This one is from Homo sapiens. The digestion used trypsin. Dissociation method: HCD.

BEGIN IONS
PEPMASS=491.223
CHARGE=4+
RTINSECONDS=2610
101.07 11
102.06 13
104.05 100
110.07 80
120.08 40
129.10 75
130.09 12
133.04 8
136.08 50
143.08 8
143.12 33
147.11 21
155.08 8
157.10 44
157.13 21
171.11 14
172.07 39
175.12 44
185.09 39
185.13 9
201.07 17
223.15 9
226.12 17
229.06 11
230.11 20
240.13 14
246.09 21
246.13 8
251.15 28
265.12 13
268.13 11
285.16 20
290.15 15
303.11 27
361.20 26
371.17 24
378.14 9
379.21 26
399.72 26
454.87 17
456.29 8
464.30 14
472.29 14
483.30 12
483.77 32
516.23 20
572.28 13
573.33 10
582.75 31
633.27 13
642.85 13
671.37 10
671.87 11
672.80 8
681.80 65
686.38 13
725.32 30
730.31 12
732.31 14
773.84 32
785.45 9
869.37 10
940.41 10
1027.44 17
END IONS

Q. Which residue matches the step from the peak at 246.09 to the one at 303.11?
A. The gap comes to 57.02. The residue that fits is glycine (G), residue mass 57.02.

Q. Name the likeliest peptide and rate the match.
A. MNGLPSPTHSAHC(cam)SFYR
Probability: 99%
Other contenders: nothing close

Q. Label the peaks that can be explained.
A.
* 104.05 = imm(M)
* 110.07 = imm(H)
* 120.08 = imm(F)
* 133.04 = imm(C(cam))
* 136.08 = imm(Y)
* 143.12 = int(GL-CO)
* 157.10 = int(PS-CO)
* 171.11 = int(GL)
* 172.07 = int(NG)
* 175.12 = y1
* 185.09 = int(PS)
* 229.06 = b2-NH3
* 246.09 = b2
* 285.16 = int(NGL)
* 303.11 = b3
* 454.87 = y11^3+
* 516.23 = y13^3+
* 572.28 = y4
* 582.75 = y9^2+
* 633.27 = y10^2+
* 672.80 = y11-H2O^2+
* 681.80 = y11^2+
* 725.32 = y12^2+
* 730.31 = b14-H2O^2+
* 732.31 = y5
* 773.84 = y13^2+
* 869.37 = y6
* 940.41 = y7
* 1027.44 = y8

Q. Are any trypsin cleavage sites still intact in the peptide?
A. No missed cleavages.